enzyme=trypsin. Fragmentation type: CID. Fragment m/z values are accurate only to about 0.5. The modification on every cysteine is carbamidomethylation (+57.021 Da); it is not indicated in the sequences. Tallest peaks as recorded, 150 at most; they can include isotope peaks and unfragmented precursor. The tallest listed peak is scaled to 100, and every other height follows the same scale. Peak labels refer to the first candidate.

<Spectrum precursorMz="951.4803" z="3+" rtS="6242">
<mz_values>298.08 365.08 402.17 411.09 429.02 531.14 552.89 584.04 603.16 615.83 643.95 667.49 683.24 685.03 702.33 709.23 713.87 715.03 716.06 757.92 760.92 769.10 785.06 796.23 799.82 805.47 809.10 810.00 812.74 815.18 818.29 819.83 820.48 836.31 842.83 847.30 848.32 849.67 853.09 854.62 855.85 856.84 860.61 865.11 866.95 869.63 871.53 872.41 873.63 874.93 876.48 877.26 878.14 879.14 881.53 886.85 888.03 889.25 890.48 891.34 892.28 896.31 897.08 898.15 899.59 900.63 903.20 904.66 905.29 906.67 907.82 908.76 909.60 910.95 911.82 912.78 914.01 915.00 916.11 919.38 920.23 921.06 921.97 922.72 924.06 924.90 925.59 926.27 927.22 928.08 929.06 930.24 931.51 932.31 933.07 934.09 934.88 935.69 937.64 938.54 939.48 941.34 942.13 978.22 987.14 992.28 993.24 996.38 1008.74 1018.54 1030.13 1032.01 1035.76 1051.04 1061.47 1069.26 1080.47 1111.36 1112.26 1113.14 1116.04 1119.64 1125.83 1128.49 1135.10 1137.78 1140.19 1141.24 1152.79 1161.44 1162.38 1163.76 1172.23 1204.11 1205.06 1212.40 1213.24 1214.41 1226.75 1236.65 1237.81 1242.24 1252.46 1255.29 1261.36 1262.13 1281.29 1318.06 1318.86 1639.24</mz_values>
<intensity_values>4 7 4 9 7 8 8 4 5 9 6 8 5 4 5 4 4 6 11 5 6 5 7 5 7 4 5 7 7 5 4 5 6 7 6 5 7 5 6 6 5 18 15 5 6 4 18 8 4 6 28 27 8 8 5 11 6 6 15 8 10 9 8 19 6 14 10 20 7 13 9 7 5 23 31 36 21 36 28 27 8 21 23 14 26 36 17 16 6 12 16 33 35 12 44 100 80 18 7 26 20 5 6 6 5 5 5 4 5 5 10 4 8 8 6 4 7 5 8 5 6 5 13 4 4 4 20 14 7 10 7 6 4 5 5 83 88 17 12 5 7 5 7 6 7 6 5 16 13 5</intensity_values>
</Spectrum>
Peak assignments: 402.17 -> y4, 531.14 -> y5, 871.53 -> y16++, 921.06 -> y17++, 1051.04 -> y19++, 1212.40 -> y22++, 856.84 -> b16++, 930.24 -> b17++, 1161.44 -> b21++, 1318.06 -> b24++
Assignment: EVSIPPELM(+15.99)VGSSEQLFDYIAEALAK (confidence 0.90)
Mods: oxidation on M9 | Calculated mass: 2851.4201 Da | Cleavages seen: 9 of 25 | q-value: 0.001